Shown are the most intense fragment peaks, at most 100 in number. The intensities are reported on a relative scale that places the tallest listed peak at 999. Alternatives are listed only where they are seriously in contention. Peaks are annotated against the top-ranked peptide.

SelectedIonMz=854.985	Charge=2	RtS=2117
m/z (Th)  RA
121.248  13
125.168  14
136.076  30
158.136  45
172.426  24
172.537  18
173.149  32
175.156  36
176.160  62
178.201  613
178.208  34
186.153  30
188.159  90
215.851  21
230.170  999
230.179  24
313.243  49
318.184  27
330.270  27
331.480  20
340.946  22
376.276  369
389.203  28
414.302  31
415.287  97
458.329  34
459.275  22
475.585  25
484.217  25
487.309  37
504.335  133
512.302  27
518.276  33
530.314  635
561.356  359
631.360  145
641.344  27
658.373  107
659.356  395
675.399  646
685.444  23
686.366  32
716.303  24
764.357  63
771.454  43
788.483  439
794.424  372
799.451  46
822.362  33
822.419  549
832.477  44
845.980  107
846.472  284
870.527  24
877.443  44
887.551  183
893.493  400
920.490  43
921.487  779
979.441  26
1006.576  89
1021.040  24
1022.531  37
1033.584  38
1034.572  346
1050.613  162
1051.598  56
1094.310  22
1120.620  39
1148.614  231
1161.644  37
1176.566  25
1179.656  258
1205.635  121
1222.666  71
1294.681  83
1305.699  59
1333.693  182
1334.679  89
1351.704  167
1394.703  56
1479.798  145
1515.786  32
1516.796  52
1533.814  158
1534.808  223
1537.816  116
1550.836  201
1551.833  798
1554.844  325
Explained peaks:
- 136.076: imm(Y)
- 230.170: whole tag
- 330.270: a1
- 376.276: y1
- 415.287: b2
- 487.309: y2-NH3
- 504.335: y2
- 512.302: b3-H2O
- 530.314: b3
- 561.356: y3
- 631.360: a4
- 641.344: b4-H2O
- 658.373: y4-NH3
- 659.356: b4
- 675.399: y4
- 771.454: y5-NH3
- 788.483: y5
- 794.424: a5
- 822.419: b5
- 845.980: precursor-H2O 2+
- 846.472: precursor-NH3 2+
- 870.527: y6-NH3
- 887.551: y6
- 893.493: a6
- 921.487: b6
- 1006.576: a7
- 1033.584: y7-NH3
- 1034.572: b7
- 1050.613: y7
- 1120.620: a8
- 1148.614: b8
- 1161.644: y8-H2O
- 1179.656: y8
- 1205.635: b9
- 1294.681: y9
- 1305.699: a10
- 1333.693: b10
- 1334.679: y10-NH3
- 1351.704: y10
Top hit: K(+229.16)GDEYVINGQK(+229.16)
Confidence: highly likely, 90%
Other candidates: (+229.16)-KGDEYVINGQK(+229.16) (less likely, 10%)
Mods: a TMT 6/10/11-plex tag on K1 and a TMT 6/10/11-plex tag on K11
Bond coverage: 10 of 10
Protein: Medium-chain specific acyl-CoA dehydrogenase, mitochondrial (Acadm, P45952)
Protein positions: 179-189
Species: Mus musculus
Observed mass: 1707.955 Da

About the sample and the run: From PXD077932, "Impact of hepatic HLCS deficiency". Organism: Mus musculus. Conditions of this sample: run type: fraction series; material: liver; genotype: Hlcs floxed; time: 24 h fasted; tmt mix: eGFP-injected control and iCre-injected Hlcs liver knockout; fraction: 15. Proteins were proteolysed with trypsin. MS instrument: Orbitrap Fusion Lumos | fragmentation: HCD.